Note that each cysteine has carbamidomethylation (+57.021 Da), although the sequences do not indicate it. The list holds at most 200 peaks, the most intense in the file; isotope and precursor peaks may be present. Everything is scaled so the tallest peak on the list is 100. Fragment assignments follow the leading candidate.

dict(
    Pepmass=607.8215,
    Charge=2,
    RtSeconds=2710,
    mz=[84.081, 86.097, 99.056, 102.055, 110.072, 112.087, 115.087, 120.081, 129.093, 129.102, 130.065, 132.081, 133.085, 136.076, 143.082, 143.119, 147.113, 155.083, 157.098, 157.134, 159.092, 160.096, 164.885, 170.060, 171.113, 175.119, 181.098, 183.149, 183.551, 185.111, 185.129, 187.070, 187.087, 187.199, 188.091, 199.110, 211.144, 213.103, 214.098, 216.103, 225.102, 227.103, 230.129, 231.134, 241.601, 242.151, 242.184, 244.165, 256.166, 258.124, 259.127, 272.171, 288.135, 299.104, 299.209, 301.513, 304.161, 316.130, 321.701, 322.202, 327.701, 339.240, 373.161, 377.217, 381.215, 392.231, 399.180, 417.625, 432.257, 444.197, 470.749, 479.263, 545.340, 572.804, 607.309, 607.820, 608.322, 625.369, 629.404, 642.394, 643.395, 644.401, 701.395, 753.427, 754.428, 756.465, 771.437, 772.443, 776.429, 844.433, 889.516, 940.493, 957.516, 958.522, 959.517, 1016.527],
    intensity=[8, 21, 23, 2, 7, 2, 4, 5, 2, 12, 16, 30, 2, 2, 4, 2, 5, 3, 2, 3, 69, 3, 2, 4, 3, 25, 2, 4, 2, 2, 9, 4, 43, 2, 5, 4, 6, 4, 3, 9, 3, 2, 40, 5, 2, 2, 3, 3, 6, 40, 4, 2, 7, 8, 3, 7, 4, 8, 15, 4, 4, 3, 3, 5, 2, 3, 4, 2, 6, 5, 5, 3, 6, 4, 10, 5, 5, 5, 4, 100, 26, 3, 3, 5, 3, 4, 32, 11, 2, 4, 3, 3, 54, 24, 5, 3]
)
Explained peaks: {"175.12": "y1 +R", "304.16": "y2 +E", "432.26": "y3 +K", "545.34": "y4 +L", "642.39": "y5 +P", "321.70": "y5^2", "771.44": "y6 +E", "957.52": "y7 +W", "479.26": "y7^2", "258.12": "b2 +AW", "625.37": "y5-17", "753.43": "y6-18", "377.22": "y6-18^2", "940.49": "y7-17", "470.75": "y7-17^2", "230.13": "a2", "607.82": "parent^2", "183.15": "int. PL-28", "199.11": "int. EP-28", "211.14": "int. PL", "227.10": "int. EP", "288.14": "int. WE-28", "316.13": "int. WE", "339.24": "int. PLK", "84.08": "immonium K-17", "86.10": "immonium L/I", "102.06": "immonium E", "112.09": "immonium R-17", "159.09": "immonium W", "160.10": "immonium W M+1", "231.13": "a2 M+1", "259.13": "b2 M+1", "322.20": "y5^2 M+1", "608.32": "parent^2 M+1", "643.40": "y5 M+1", "644.40": "y5 M+2", "754.43": "y6-18 M+1", "772.44": "y6 M+1", "958.52": "y7 M+1", "959.52": "y7 M+2"}
Putative peptide: AWWEPLKER, very high, 99%
PTMs: none
Formula: C58H83N15O14
Error: +3.3 ppm
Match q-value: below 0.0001
Source protein: dTDP-glucose 4,6-dehydratase (rfbB, A0ABY6I541)
Residues: 317-325
Species: Streptomyces peucetius
Observed mass: 1213.628 Da

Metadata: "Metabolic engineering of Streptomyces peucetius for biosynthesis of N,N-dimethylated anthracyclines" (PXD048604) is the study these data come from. organism=Streptomyces peucetius subsp. caesius. Digestion of the proteins employed trypsin. Mass spectrometer: Q Exactive HF. Fragmentation method: HCD.